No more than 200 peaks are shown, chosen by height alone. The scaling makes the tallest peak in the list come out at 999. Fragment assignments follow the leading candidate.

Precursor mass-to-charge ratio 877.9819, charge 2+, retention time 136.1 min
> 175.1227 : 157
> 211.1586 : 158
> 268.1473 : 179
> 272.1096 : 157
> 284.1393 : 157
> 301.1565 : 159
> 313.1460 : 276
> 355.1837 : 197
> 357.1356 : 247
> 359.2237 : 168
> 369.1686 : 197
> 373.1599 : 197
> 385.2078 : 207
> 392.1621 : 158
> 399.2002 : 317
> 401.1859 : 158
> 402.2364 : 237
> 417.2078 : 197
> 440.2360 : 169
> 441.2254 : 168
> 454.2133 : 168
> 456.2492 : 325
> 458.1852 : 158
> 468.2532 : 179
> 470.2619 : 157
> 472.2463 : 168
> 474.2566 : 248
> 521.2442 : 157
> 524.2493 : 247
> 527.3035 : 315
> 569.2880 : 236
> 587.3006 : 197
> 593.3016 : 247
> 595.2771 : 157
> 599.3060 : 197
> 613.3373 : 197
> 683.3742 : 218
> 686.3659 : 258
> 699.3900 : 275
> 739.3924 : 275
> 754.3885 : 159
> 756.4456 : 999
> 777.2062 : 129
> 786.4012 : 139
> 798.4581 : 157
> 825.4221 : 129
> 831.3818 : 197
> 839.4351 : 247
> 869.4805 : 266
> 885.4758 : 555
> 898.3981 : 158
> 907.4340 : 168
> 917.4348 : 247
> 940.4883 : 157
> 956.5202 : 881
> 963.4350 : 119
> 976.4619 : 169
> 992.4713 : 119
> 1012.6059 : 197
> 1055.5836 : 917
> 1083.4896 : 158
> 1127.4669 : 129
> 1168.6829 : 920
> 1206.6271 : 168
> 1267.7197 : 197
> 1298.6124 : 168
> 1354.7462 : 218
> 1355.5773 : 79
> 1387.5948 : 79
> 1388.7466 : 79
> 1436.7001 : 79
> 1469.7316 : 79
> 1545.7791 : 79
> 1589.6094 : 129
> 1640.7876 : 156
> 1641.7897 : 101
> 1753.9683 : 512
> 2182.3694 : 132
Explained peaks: {"472.2463": "y4-NH3", "569.2880": "b6-H2O", "587.3006": "b6", "756.4456": "y7", "869.4805": "prec-NH3 2+", "885.4758": "y8", "956.5202": "y9", "1055.5836": "y10", "1168.6829": "y11", "1267.7197": "y12", "1354.7462": "y13"}
Call: LATDSVLVAEGPLSQVR (high, 90%)
Molecular formula: C76H131N21O26; Calculated mass: 1753.9574 Da; Explained intensity: 31%; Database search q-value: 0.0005; Order not shown by the fragments: L1-D4, G11-R17

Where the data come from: Protease used: trypsin. Source instrument: TripleTOF 5600.